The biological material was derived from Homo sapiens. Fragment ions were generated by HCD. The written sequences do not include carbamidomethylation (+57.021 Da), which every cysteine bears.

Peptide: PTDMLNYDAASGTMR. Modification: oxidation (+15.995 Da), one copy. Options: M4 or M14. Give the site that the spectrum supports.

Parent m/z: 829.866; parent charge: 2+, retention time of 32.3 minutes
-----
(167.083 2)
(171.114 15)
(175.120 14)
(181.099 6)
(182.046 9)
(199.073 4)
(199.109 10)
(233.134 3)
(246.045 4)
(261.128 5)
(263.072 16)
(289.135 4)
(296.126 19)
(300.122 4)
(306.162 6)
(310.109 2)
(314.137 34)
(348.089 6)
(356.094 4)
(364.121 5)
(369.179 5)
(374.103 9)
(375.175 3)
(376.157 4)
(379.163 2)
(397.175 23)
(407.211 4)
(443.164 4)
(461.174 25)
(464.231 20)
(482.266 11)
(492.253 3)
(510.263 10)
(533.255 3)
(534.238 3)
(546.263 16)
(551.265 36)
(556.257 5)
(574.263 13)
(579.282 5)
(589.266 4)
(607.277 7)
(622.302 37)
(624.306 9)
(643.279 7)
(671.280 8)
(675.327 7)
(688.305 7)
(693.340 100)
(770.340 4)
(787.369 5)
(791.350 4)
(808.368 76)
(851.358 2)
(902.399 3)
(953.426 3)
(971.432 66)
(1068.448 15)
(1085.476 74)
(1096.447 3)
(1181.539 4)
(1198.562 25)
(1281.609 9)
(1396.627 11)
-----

For y7 at 693.340, y8 at 808.368 and y10 at 1085.476, M4 gives a match and placement on M14 gives none. It is on M4, making the peptide PTDM[Oxidation]LNYDAASGTMR.

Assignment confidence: 99%
Annotation:
ion	m/z
y1	175.120
y2	306.162
y3	407.211
y4	464.231
y5	551.265
y6	622.302
y7	693.340
y8	808.368
y9	971.432
y10	1085.476
y11	1198.562
b2	199.109
b3	314.137
b4	461.174
b5	574.263
b6	688.305
y2-17	289.135
y5-18	533.255
y5-17	534.238
y7-18	675.327
y9-18	953.426
y10-17	1068.448
y11-17	1181.539
y13-64	1396.627
b2-18	181.099
b3-18	296.126
b4-64	397.175
b4-18	443.164
b5-64	510.263
b6-64	624.306
b6-17	671.280
b7-64	787.369
b8-64	902.399
a2	171.114
a5	546.263
int M[Oxidation]L-28	233.134
int M[Oxidation]L	261.128
int DM[Oxidation]	263.072
int TDM[Oxidation]	364.121
int M[Oxidation]LN	375.175
int DM[Oxidation]L	376.157